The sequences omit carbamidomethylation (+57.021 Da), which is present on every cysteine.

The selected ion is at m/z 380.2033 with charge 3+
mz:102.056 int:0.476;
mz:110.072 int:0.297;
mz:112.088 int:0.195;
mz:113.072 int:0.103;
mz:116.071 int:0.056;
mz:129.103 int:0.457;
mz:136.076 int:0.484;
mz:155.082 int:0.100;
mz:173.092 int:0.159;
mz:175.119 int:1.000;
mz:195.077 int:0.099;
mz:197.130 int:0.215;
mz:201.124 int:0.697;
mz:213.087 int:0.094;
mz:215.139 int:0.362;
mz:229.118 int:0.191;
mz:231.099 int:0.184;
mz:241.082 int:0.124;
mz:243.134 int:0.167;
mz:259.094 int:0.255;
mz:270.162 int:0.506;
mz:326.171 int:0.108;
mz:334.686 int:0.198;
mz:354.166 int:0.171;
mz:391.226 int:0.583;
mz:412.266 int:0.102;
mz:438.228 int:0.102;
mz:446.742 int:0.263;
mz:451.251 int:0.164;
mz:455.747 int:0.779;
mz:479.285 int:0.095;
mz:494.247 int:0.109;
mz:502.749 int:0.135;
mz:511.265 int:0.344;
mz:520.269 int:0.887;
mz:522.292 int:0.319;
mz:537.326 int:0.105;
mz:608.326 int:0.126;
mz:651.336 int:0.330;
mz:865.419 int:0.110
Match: VEELEAHRR
Confidence in the match: 99%
Modified residues: none
Molecular formula: C47H79N17O16
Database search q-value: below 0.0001
Protein match: Histidine biosynthesis trifunctional protein (his-3, P07685)
Location: 849-857
Precursor neutral mass: 1137.588 Da
Residues the ladder does not order: A6-R8
Assigned peaks: {"175.119": "y(1)+", "520.269": "y(8)++", "455.747": "y(7)++", "201.124": "a(2)+", "391.226": "y(6)++", "270.162": "y(4)++", "102.056": "imm E", "215.139": "internal-EL-CO", "511.265": "y(8)-H2O++", "651.336": "y(5)-NH3+", "522.292": "y(4)-NH3+", "110.072": "imm H", "446.742": "y(7)-H2O++", "259.094": "internal-EE", "334.686": "y(5)++", "112.088": "imm R-NH3", "229.118": "b(2)+", "231.099": "internal-EE-CO", "243.134": "internal-EL", "451.251": "y(3)-NH3+", "241.082": "internal-EE-H2O", "494.247": "internal-EAHR", "326.171": "y(5)-NH3++"}

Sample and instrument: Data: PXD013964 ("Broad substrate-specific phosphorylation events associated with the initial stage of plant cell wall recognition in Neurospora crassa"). Sampled organism(s): Neurospora crassa. The protease used was trypsin. The mass spectrometer was Q Exactive.